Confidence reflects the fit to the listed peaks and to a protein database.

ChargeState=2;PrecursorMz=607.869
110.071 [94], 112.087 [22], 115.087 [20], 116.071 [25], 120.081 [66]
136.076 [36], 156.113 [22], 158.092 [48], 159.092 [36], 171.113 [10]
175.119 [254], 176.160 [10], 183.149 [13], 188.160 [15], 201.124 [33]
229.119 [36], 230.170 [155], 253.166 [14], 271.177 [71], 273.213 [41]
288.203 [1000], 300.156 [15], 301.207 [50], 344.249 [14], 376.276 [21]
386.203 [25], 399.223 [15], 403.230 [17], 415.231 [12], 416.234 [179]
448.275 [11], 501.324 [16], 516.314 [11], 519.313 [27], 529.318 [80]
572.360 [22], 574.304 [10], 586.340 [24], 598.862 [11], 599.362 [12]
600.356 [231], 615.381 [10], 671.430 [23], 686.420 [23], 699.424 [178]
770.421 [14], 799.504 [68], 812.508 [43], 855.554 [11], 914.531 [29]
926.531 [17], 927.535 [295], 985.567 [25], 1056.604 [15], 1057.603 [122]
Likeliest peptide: (tmt)-ADLAVIDLR (confidence 99%)
Mods: a TMT 6/10/11-plex tag on the N-terminus
Formula: C51[13C]4H96N13[15N]O16
Monoisotopic mass: 1213.7233 Da
Bond coverage: 8 of 8
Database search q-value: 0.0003
Observed mass: 1213.723 Da
Annotation:
| m/z | ion |
|---|---|
| 288.20 | y2 |
| 927.54 | b7 |
| 175.12 | y1 |
| 600.36 | b4 |
| 416.23 | b2 |
| 699.42 | b5 |
| 230.17 | intact tag |
| 529.32 | b3 |
| 271.18 | y2-NH3 |
| 799.50 | y7 |
| 301.21 | b1 |
| 158.09 | y1-NH3 |
| 812.51 | b6 |
| 273.21 | a1 |
| 229.12 | DL internal |
| 201.12 | DL-CO internal |
| 914.53 | y8 |
| 386.20 | y3-NH3 |
| 686.42 | y6 |
| 671.43 | a5 |
| 572.36 | a4 |
| 112.09 | imm R-NH3 |
| 403.23 | y3 |
| 501.32 | a3 |
| 399.22 | DLAV internal |
| 300.16 | DLA internal |
| 599.36 | parent-NH3 2+ |
| 598.86 | parent-H2O 2+ |
| 516.31 | y4 |
| 615.38 | y5 |
| 171.11 | AV internal |

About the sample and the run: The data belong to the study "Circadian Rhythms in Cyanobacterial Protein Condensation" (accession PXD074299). The sample material stems from Synechococcus elongatus PCC 7942 = FACHB-805. Conditions of this sample: strain: PCC 7942; time: dawn; extract: insoluble pellet fraction. Peptides were produced with trypsin as the protease. Acquisition details: instrument Orbitrap Fusion Lumos, fragmentation HCD.